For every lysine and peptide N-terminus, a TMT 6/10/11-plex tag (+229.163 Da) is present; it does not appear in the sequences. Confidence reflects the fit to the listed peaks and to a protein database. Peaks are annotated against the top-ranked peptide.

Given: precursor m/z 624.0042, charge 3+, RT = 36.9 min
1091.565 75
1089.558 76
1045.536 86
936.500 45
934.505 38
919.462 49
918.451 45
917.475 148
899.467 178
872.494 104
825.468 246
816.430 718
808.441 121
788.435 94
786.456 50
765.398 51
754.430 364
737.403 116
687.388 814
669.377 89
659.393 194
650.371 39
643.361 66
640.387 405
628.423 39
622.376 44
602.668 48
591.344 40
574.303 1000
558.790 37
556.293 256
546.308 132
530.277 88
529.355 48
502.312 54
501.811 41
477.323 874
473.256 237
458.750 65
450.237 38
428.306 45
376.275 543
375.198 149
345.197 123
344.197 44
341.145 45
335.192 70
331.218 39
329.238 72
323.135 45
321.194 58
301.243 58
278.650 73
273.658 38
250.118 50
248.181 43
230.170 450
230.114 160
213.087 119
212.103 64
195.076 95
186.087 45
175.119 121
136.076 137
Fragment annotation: y1 +K (376.275); y2 +T (477.323); y3 +Y (640.387); y4 +N (754.430); y5 +A (825.468); b1 +D (345.197); b2 +Q (473.256); b3 +T (574.303); b4 +I (687.388); b5 +E (816.430); b6 +T (917.475); b7 +Q (1045.536); y3-H2O (622.376); y4-NH3 (737.403); y5-NH3 (808.441); y6-NH3 (936.500); b3-H2O (556.293); b4-H2O (669.377); b6-H2O (899.467); a3 (546.308); a4 (659.393); a5 (788.435); AN internal (186.087); QT-H2O internal (212.103); QT internal (230.114); immonium Y (136.076); whole tag (230.170)
Candidate sequences: {"DQTIETQANYTK": "high"}
Mods: only the fixed ones; Chemical formula: C75[13C]8H134N18[15N]2O28; Theoretical neutral mass: 1868.9886 Da; Precursor mass error: +1.2 ppm; Matched intensity: 77%; Bond coverage: 11 of 11; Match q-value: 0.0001; From protein: Muscle-specific protein 300 kDa (Msp300, M9MRD1); Residues: 6184-6195; Neutral mass: 1868.991 Da; Stretches of unproven order: none

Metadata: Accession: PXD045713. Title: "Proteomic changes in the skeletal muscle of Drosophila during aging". Origin (species): Drosophila melanogaster. The sample: run type: fraction series; strain: w1118; material: thorax (skeletal muscle), male; mixed conditions: age 1 week and 8 weeks; fraction: 6. Digestion protease: trypsin. Instrument = Orbitrap Fusion; fragmentation = HCD.